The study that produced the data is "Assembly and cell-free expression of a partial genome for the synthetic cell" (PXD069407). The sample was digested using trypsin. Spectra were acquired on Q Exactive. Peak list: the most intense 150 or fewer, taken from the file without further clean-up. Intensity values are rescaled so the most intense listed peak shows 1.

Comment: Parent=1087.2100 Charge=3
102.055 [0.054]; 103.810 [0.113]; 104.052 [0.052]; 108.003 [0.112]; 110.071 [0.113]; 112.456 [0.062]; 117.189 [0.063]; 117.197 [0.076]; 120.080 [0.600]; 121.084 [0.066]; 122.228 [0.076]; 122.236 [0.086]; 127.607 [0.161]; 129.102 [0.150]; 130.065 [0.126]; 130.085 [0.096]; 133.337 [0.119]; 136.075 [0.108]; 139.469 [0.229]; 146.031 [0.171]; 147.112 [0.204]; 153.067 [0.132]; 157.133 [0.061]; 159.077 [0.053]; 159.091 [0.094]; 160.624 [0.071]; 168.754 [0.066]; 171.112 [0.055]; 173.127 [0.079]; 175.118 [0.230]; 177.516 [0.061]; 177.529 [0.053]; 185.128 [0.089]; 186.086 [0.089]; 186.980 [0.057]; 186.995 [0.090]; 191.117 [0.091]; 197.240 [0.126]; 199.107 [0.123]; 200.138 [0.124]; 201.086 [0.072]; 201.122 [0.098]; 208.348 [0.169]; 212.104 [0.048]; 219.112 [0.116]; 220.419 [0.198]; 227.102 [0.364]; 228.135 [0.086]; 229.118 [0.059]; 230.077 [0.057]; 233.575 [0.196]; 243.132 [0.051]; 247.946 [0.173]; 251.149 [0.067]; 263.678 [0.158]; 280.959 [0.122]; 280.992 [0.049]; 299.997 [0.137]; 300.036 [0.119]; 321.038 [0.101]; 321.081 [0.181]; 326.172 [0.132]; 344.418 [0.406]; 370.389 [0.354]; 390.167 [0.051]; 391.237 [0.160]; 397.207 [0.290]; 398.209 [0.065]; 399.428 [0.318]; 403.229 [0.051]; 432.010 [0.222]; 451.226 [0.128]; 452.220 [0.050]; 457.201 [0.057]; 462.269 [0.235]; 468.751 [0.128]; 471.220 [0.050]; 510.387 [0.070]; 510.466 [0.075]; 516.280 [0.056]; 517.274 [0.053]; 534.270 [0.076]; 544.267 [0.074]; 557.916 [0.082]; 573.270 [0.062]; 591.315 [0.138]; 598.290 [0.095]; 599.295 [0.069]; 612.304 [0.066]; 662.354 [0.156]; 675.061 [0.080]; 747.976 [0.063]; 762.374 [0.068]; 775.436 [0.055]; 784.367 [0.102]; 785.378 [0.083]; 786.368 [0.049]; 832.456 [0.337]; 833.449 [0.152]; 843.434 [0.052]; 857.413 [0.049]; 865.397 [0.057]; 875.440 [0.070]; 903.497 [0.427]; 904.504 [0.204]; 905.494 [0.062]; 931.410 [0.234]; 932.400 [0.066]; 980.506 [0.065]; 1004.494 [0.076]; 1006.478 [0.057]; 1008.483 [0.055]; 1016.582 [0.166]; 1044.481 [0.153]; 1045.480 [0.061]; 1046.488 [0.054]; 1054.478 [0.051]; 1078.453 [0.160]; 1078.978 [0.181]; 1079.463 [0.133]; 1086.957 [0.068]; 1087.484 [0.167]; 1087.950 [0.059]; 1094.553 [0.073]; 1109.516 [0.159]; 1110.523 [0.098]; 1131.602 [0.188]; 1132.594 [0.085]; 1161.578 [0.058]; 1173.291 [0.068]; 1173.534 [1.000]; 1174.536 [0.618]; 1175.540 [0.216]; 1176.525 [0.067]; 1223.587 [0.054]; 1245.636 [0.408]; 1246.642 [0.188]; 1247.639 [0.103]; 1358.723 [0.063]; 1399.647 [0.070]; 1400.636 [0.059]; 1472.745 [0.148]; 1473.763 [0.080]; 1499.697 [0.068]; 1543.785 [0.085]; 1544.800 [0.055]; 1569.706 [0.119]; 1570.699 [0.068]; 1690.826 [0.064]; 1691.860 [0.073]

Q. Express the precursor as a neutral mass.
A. 3258.608 Da [(m/z − 1.00728) × 3].

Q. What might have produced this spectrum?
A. HLAEFWM(+15.99)LEPEVAFANLNDIAGLAEAMLK (99%)

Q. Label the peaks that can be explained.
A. 1173.534 b9, 1174.536 b9 13C, 120.080 Imm-F, 903.497 y9, 1245.636 y12, 832.456 y8, 397.207 internal PEVA, 462.269 y4, 931.410 b7, 1175.540 b9 13C2, 147.112 y1, 904.504 y9 13C, 1246.642 y12 13C, 1131.602 y11, 1016.582 y10, 391.237 y3, 662.354 y6, 1044.481 b8, 129.102 y1-18, 1472.745 y14, 591.315 y5, 326.172 internal PEV, 451.226 b4, 1569.706 b13, 110.071 Imm-H, 1247.639 y12 13C2, 784.367 b6, 130.085 y1-17, 598.290 b5, 159.091 Imm-W, 1543.785 y15, 1399.647 b11, 599.295 b5 13C, 1570.699 b13 13C, 251.149 b2, 121.084 Imm-F 13C, 398.209 internal PEVA 13C, 1358.723 y13, 1045.480 b8 13C, 457.201 b7-18(2+), 775.436 y7, 1544.800 y15 13C, 1046.488 b8 13C2, 102.055 Imm-E, 104.052 Imm-M, 390.167 internal M(+15.99)LE

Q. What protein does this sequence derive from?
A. Asparagine--tRNA ligase (asnS, P58694, Escherichia coli), residues 243 to 271.

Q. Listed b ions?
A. b2, b4, b5, b6, b7, b8, b9, b11 and b13.